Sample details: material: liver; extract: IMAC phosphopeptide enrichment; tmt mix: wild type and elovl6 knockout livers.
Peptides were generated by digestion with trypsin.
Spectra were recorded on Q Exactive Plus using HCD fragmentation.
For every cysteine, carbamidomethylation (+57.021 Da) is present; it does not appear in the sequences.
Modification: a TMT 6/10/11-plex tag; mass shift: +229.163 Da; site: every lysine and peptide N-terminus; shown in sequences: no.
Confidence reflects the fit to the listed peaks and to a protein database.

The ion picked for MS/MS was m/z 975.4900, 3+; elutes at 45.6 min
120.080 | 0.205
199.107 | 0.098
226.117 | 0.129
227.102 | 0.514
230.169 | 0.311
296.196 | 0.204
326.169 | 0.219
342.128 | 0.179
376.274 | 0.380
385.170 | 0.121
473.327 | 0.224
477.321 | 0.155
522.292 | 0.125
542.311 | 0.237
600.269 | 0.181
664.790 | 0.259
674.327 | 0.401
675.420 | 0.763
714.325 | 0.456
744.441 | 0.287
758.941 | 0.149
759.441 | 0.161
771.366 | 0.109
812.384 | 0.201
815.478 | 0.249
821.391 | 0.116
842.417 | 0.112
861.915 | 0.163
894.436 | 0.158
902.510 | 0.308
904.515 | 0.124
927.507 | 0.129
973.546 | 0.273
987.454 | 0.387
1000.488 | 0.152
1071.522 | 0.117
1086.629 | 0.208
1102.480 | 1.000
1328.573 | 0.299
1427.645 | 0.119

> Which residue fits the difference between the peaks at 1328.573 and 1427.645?
The step is 99.072; valine (V) has residue mass 99.068 and matches it.

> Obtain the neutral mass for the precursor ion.
The neutral mass is 2923.448 Da, from (m/z − 1.00728) × 3.

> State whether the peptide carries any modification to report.
Yes, record phosphorylation on S19.

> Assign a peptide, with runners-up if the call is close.
1) QSNDPSEDPEVITVLASAS[Phospho]PTTK (almost certain)

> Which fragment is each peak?
199.107,int. PT
227.102,int. PE
230.169,intact tag
326.169,int. PEV
342.128,int. EDP
376.274,y1
477.321,y2
674.327,b4
675.420,y4
744.441,y5-H3PO4
815.478,y6-H3PO4
842.417,y5
902.510,y7-H3PO4
973.546,y8-H3PO4
987.454,b7
1000.488,y7
1071.522,y8
1086.629,y9-H3PO4
1102.480,b8
1328.573,b10
1427.645,b11